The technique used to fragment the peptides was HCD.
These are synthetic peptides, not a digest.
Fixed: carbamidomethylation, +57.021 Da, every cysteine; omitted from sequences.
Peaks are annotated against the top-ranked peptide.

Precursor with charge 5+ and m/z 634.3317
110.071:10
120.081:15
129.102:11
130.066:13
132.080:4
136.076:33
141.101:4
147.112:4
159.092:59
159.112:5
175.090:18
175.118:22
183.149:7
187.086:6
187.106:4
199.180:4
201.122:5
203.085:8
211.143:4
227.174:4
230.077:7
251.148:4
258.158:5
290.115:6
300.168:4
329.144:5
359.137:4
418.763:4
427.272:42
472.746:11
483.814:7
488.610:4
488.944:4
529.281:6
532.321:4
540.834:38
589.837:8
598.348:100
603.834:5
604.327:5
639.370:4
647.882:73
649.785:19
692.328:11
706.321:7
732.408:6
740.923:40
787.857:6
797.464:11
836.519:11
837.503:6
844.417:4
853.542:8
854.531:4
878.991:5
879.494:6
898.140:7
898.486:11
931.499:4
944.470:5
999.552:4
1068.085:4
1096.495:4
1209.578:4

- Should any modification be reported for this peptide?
  Modifications to report: none.

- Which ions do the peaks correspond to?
  y1 +R = 175.118 | y7 = 853.542 | y7^2+ = 427.272 | y8^2+ +I = 483.814 | y9^2+ +N = 540.834 | y10^2+ +D = 598.348 | y11^2+ +V = 647.882 | y12^2+ +W = 740.923 | y13^2+ +L = 797.464 | y14^2+ +Y = 878.991 | y16^2+ +QL = 999.552 | y17^2+ +H = 1068.085 | y22^3+ = 898.140 | b2 +MA = 203.085 | b3 +S = 290.115 | b12^2+ = 649.785 | b13^2+ +L = 706.321 | b14^2+ +Y = 787.857 | y7-NH3 = 836.519 | y7-NH3^2+ = 418.763 | y9-NH3^2+ = 532.321 | y10-NH3^2+ = 589.837 | y11-NH3^2+ = 639.370 | y12-NH3^2+ = 732.408 | b4-H2O = 359.137 | a2 = 175.090 | int(SV-CO) = 159.112 | int(IP-CO) = 183.149 | int(SV) = 187.106 | int(LS) = 201.122 | int(IP) = 211.143 | int(DN) = 230.077 | int(LH) = 251.148 | int(LW) = 300.168 | int(VDN) = 329.144 | Imm-H = 110.071 | Imm-Y = 136.076 | Imm-W = 159.092 | y14^2+ iso1 = 879.494

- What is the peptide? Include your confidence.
  MASSVDEEALHQLYLWVDNIPLSRPKR [confident]

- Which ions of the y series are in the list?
  y1, y7, y8, y9, y10, y11, y12, y13, y14, y16, y17 and y22.